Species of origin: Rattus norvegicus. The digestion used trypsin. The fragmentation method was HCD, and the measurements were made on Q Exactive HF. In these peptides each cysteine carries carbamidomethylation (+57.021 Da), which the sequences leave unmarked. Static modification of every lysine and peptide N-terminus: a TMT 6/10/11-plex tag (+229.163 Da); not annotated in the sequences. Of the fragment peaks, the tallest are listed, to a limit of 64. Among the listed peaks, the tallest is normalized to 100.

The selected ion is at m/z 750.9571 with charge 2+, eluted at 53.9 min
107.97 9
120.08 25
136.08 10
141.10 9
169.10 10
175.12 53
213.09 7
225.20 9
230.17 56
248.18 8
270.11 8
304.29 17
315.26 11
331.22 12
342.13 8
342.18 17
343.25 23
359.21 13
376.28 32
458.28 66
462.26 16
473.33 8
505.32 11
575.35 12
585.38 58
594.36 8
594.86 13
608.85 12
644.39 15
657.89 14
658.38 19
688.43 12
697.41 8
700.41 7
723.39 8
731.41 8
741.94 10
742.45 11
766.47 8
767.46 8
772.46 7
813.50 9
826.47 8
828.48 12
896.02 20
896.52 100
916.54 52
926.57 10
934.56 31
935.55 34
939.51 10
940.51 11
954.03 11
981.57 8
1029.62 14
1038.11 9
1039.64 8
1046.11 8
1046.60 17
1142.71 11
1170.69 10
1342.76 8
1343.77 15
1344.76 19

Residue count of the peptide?
It contains 11 residues.

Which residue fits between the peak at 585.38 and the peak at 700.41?
They sit 115.03 apart, and that matches aspartate (D) (residue mass 115.03).

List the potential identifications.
{"TMLLLDILPSR": 0.99}

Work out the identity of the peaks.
{"y1": 175.12, "intact tag": 230.17, "b1": 331.22, "y3-NH3": 342.18, "y3": 359.21, "b2": 462.26, "b3": 575.35, "y5": 585.38, "b4": 688.43, "y6": 700.41, "p-NH3++": 742.45, "b6": 916.54, "y8": 926.57, "b7": 1029.62, "b8": 1142.71, "y10": 1170.69}

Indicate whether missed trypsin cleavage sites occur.
There are none.